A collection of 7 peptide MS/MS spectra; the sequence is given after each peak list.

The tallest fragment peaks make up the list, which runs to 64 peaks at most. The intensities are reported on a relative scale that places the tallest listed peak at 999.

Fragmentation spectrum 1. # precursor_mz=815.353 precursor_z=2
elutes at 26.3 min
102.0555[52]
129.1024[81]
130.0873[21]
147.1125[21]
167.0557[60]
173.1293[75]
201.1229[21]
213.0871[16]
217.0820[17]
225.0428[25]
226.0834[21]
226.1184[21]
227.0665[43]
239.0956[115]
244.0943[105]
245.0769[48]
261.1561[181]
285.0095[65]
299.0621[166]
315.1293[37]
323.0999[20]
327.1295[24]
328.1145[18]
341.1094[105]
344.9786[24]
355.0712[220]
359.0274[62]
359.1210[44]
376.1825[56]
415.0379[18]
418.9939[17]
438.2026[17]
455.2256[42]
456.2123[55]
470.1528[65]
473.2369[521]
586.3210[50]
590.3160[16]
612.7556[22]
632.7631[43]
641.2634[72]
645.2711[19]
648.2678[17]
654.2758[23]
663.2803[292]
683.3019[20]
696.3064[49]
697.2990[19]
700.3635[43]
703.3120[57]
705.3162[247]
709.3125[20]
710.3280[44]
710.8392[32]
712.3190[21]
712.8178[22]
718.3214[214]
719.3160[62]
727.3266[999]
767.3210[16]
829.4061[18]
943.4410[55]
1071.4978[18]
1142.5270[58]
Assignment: EDNEAQNENLPDNK
Posterior probability: 99%
Elemental formula: C64H100N20O30
Fragment annotation: 102.0555: a(1) | 129.1024: y(1)-18 | 130.0873: y(1)-17 | 147.1125: y(1) | 217.0820: a(2) | 227.0665: b(2)-18 | 245.0769: b(2) | 261.1561: y(2) | 315.1293: NEA internal | 327.1295: PDN internal | 341.1094: b(3)-18 | 359.1210: b(3) | 376.1825: y(3) | 455.2256: y(4)-18 | 456.2123: y(4)-17 | 470.1528: b(4)-18 | 473.2369: y(4) | 586.3210: y(5) | 700.3635: y(6) | 829.4061: y(7) | 943.4410: y(8) | 1071.4978: y(9)

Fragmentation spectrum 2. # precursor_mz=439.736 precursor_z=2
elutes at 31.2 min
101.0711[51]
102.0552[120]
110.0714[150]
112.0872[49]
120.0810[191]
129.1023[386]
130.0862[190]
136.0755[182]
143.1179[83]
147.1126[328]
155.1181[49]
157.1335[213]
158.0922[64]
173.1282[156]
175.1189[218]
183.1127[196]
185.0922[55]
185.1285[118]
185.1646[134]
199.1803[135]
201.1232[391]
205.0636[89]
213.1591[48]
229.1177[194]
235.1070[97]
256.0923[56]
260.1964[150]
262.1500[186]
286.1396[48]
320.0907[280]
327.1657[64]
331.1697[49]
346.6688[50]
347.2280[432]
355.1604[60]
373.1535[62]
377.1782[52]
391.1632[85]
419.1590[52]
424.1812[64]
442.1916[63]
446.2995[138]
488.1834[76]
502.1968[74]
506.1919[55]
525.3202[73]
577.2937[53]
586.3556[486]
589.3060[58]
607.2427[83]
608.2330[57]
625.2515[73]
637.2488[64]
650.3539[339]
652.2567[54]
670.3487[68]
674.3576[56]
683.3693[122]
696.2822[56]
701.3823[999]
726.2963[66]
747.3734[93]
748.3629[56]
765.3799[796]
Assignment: IDGM(+15.99)VSLK
Posterior probability: 99%
Elemental formula: C37H67N9O13S
Fragment annotation: 129.1023: y(1)-18 | 130.0862: y(1)-17 | 147.1126: y(1) | 201.1232: a(2) | 229.1177: b(2) | 260.1964: y(2) | 286.1396: b(3) | 320.0907: DGM(+15.99) internal | 347.2280: y(3) | 391.1632: GM(+15.99)VS internal | 419.1590: DGM(+15.99)V internal | 446.2995: y(4) | 586.3556: y(6)-64 | 650.3539: y(6) | 701.3823: y(7)-64 | 747.3734: y(7)-18 | 765.3799: y(7)

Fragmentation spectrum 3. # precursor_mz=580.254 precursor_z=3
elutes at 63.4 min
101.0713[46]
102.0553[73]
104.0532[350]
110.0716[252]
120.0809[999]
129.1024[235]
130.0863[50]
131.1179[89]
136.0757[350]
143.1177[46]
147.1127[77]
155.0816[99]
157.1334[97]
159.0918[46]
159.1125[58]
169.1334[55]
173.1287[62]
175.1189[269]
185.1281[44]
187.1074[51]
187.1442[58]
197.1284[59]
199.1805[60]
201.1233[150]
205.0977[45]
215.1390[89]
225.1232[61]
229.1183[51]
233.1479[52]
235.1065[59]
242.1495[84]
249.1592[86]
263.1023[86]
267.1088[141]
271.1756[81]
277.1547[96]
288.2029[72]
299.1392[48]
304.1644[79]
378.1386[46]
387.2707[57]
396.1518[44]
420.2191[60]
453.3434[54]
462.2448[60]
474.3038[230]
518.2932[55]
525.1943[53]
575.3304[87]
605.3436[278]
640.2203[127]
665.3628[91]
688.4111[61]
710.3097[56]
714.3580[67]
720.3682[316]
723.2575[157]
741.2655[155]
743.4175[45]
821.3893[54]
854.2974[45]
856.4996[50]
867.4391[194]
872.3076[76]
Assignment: HEEEDTMFDMSVLR
Posterior probability: 99%
Elemental formula: C72H111N19O27S2
Fragment annotation: 102.0553: imm E | 104.0532: imm M | 110.0716: imm H | 120.0809: imm F | 159.1125: SV-28 internal | 175.1189: y(1) | 187.1074: SV internal | 263.1023: b(4)^2+ | 267.1088: b(2) | 271.1756: y(2)-17 | 288.2029: y(2) | 378.1386: b(3)-18 | 387.2707: y(3) | 396.1518: b(3) | 474.3038: y(4) | 525.1943: b(4) | 605.3436: y(5) | 640.2203: b(5) | 720.3682: y(6) | 723.2575: b(6)-18 | 741.2655: b(6) | 854.2974: b(7)-18 | 867.4391: y(7) | 872.3076: b(7)

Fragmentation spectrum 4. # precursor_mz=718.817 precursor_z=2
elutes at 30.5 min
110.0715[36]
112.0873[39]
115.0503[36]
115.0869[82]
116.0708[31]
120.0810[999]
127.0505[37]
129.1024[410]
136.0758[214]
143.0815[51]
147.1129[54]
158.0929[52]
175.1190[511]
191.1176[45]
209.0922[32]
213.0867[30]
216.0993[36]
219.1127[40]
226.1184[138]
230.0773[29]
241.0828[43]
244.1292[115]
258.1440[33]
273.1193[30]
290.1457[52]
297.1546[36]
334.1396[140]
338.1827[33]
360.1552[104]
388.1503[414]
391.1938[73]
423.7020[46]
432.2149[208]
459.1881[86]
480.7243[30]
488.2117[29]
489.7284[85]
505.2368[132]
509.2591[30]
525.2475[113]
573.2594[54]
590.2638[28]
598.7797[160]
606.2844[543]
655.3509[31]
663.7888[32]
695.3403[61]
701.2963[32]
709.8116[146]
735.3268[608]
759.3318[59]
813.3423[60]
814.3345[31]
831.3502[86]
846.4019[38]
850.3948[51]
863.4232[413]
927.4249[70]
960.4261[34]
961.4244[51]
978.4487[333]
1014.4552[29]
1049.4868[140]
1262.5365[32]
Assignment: (-17.03)-QEFADKETNTDR
Posterior probability: 99%
Elemental formula: C59H89N17O25
Fragment annotation: 112.0873: imm R-17 | 120.0810: imm F | 158.0929: y(1)-17 | 175.1190: y(1) | 191.1176: FA-28 internal | 213.0867: a(2) | 216.0993: TN internal | 219.1127: FA internal | 241.0828: b(2) | 244.1292: DK internal | 258.1440: KE internal | 273.1193: y(2)-17 | 290.1457: y(2) | 334.1396: FAD internal | 360.1552: a(3) | 388.1503: b(3) | 391.1938: y(3) | 423.7020: y(7)-17^2+ | 432.2149: y(7)^2+ | 459.1881: b(4) | 480.7243: y(8)-18^2+ | 488.2117: y(4)-17 | 489.7284: y(8)^2+ | 505.2368: y(4) | 525.2475: y(9)^2+ | 590.2638: y(10)-17^2+ | 598.7797: y(10)^2+ | 606.2844: y(5) | 709.8116: parent-18^2+ | 735.3268: y(6) | 813.3423: b(7)-18 | 831.3502: b(7) | 846.4019: y(7)-17 | 863.4232: y(7) | 961.4244: y(8)-17 | 978.4487: y(8) | 1049.4868: y(9)

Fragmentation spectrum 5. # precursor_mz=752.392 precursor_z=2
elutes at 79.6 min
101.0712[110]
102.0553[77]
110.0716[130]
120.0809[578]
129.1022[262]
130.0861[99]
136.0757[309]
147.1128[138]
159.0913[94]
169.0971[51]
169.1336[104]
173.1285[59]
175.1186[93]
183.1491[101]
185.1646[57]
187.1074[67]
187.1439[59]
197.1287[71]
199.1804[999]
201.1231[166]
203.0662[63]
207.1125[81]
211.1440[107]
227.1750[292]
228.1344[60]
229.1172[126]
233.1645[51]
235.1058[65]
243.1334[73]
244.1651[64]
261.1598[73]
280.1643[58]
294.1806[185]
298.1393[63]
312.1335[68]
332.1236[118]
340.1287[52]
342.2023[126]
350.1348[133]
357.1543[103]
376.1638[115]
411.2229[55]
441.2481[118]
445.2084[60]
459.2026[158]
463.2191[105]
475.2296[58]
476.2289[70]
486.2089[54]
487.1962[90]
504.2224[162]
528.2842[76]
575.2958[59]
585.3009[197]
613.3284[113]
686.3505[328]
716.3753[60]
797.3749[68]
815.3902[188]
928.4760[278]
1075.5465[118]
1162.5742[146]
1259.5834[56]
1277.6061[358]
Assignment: IIDSFLETGSFFK
Posterior probability: 99%
Elemental formula: C72H106N14O21
Fragment annotation: 102.0553: imm E | 120.0809: imm F | 129.1022: y(1)-18 | 130.0861: y(1)-17 | 147.1128: y(1) | 199.1804: a(2) | 201.1231: ID-28 internal | 203.0662: DS internal | 207.1125: SF-28 internal | 227.1750: b(2) | 229.1172: ID internal | 233.1645: FL-28 internal | 235.1058: SF internal | 243.1334: LE internal | 261.1598: FL internal | 294.1806: y(2) | 332.1236: DSF-18 internal | 342.2023: b(3) | 350.1348: DSF internal | 411.2229: b(4)-18 | 441.2481: y(3) | 463.2191: IDSF internal | 528.2842: y(4) | 585.3009: y(5) | 686.3505: y(6) | 797.3749: y(7)-18 | 815.3902: y(7) | 928.4760: y(8) | 1075.5465: y(9) | 1162.5742: y(10) | 1259.5834: y(11)-18 | 1277.6061: y(11)

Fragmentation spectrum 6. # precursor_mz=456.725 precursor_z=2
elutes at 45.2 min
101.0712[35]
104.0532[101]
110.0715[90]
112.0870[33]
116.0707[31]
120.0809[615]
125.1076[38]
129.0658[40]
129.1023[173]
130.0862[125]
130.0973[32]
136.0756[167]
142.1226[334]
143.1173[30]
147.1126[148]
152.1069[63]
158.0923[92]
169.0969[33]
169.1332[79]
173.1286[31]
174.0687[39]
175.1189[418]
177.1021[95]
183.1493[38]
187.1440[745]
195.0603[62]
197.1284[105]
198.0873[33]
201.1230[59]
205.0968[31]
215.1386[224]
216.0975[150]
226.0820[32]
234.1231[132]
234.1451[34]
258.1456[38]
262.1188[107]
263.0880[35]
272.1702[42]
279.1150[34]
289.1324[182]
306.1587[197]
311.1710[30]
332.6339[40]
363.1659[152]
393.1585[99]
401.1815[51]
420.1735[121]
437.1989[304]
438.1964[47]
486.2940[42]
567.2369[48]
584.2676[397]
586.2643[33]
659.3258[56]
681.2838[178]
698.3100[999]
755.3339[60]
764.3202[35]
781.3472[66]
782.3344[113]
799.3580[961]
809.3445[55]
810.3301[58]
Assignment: ITNFMMR
Posterior probability: 99%
Elemental formula: C39H65N11O10S2
Fragment annotation: 104.0532: imm M | 112.0870: imm R-17 | 120.0809: imm F | 158.0923: y(1)-17 | 175.1189: y(1) | 187.1440: a(2) | 197.1284: b(2)-18 | 198.0873: TN-18 internal | 215.1386: b(2) | 216.0975: TN internal | 234.1231: NF-28 internal | 262.1188: NF internal | 263.0880: MM internal | 279.1150: FM internal | 289.1324: y(2)-17 | 306.1587: y(2) | 311.1710: b(3)-18 | 363.1659: TNF internal | 393.1585: NFM internal | 420.1735: y(3)-17 | 437.1989: y(3) | 567.2369: y(4)-17 | 584.2676: y(4) | 681.2838: y(5)-17 | 698.3100: y(5) | 781.3472: y(6)-18 | 782.3344: y(6)-17 | 799.3580: y(6)

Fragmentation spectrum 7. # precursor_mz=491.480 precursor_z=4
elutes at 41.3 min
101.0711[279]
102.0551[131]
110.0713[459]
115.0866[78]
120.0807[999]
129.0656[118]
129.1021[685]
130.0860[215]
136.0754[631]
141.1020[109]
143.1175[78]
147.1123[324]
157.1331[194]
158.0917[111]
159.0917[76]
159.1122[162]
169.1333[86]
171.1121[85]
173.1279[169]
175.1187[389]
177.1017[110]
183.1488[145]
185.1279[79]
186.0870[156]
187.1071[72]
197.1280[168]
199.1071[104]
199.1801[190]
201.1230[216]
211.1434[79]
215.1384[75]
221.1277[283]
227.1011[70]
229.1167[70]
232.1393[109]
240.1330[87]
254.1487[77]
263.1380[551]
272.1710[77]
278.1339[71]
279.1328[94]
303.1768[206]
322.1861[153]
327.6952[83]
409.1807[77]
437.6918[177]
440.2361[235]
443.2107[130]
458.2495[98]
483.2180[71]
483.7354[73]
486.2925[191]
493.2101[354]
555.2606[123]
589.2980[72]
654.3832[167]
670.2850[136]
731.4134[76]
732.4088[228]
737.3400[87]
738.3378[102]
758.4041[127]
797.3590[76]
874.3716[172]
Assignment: QKDQYGQIQGFDDHAGR
Posterior probability: 99%
Elemental formula: C83H123N27O29
Fragment annotation: 101.0711: a(1) | 110.0713: imm H | 120.0807: b(2)-18^2+ | 129.0656: AG internal | 136.0754: imm Y | 158.0917: y(1)-17 | 175.1187: y(1) | 186.0870: GQ internal | 232.1393: y(2) | 240.1330: b(2)-17 | 278.1339: y(5)^2+ | 303.1768: y(3) | 409.1807: y(7)^2+ | 437.6918: y(8)^2+ | 440.2361: y(4) | 483.2180: b(4)-17 | 493.2101: y(9)-17^2+ | 555.2606: y(5) | 670.2850: y(6) | 874.3716: y(8)

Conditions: The sample was taken from Drosophila melanogaster. Digestion of the proteins employed trypsin. Note that the data were acquired on Q Exactive with HCD fragmentation.